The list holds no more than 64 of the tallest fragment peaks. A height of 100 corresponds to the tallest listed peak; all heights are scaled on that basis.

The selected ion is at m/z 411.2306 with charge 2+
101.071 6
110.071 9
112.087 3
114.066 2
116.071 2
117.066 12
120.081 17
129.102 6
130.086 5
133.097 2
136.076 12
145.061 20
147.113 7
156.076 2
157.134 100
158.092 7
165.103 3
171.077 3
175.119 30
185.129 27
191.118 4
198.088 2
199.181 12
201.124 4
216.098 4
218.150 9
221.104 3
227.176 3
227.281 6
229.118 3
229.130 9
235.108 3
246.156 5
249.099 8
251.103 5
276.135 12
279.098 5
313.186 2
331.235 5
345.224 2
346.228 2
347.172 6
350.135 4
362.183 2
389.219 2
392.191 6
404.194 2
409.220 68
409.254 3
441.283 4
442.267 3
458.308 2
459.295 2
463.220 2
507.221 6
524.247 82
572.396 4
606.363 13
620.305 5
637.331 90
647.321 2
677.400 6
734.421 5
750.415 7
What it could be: {"ALIDYAR": 0.99}
Calculated mass: 820.4443 Da
Error: +2.9 ppm
Explained intensity: 70%
Bonds covered: 6 of 6
Measured neutral mass: 820.447 Da
Termini: one end was not made by the enzyme
Residues the ladder does not order: none
Fragment assignments: 112.087 -> immonium R-NH3, 136.076 -> immonium Y, 157.134 -> a2, 158.092 -> y1-NH3, 175.119 -> y1, 185.129 -> b2, 199.181 -> internal LI-CO, 201.124 -> internal ID-CO, 227.176 -> internal LI, 229.118 -> internal ID, 229.130 -> y2-NH3, 235.108 -> internal YA, 246.156 -> y2, 251.103 -> internal DY-CO, 279.098 -> internal DY, 350.135 -> internal DYA, 392.191 -> y3-NH3, 409.220 -> y3, 463.220 -> internal IDYA, 507.221 -> y4-NH3, 524.247 -> y4, 620.305 -> y5-NH3, 637.331 -> y5, 750.415 -> y6

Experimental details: Proteolytic enzyme: trypsin. Fragment ions were generated by HCD.